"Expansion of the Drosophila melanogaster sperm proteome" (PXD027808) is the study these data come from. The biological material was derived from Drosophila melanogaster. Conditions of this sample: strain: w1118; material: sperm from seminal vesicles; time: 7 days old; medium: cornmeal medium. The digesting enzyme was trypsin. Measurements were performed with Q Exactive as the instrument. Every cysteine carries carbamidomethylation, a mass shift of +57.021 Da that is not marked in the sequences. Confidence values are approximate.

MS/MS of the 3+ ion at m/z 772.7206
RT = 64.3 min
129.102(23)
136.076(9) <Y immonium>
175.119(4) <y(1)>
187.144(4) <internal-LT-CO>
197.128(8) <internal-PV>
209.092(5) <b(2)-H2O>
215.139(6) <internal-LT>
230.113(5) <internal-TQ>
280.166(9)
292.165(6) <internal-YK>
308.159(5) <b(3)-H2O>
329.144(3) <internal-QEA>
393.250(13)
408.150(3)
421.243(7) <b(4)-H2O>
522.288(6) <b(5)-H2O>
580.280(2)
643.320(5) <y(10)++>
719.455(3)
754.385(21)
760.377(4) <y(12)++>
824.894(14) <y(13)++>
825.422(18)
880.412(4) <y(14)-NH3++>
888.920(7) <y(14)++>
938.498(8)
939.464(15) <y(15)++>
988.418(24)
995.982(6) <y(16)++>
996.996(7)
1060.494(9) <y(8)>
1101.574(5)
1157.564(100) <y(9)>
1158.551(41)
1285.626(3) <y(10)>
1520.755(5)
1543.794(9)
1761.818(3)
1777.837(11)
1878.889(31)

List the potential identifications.
#1 EPVLTQEAYKPPNLCQLCR - 99%

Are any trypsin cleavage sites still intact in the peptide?
It has none.